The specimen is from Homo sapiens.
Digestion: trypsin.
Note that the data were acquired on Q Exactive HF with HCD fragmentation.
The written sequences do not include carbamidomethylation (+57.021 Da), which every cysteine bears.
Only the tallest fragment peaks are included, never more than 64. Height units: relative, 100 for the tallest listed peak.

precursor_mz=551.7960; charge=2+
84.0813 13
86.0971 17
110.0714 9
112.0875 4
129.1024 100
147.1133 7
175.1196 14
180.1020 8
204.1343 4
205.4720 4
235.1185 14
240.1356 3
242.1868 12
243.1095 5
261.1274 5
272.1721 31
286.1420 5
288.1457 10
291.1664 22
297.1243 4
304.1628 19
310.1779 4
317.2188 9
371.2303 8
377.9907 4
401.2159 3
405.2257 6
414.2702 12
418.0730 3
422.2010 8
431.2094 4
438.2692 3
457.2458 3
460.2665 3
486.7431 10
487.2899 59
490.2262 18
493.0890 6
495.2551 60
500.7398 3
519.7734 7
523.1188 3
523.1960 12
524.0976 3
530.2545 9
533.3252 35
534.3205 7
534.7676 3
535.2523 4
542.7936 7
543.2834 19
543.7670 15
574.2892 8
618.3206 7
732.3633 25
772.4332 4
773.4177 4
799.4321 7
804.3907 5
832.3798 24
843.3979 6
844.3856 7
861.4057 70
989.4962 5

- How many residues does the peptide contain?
  Length: 9 residues.

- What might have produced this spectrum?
  IKENKGEER
Probability: 99%

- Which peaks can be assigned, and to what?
  imm K-NH3 84.0813, imm L/I 86.0971, imm R-NH3 112.0875, y1 175.1196, b2 242.1868, y2 304.1628, b3 371.2303, y7-H2O 2+ 422.2010, y7 2+ 431.2094, y8-NH3 2+ 486.7431, y4 490.2262, y8 2+ 495.2551, precursor-H2O 2+ 542.7936, precursor-NH3 2+ 543.2834, y5 618.3206, y6 732.3633, b7 799.4321, y7-H2O 843.3979, y7-NH3 844.3856, y7 861.4057, y8 989.4962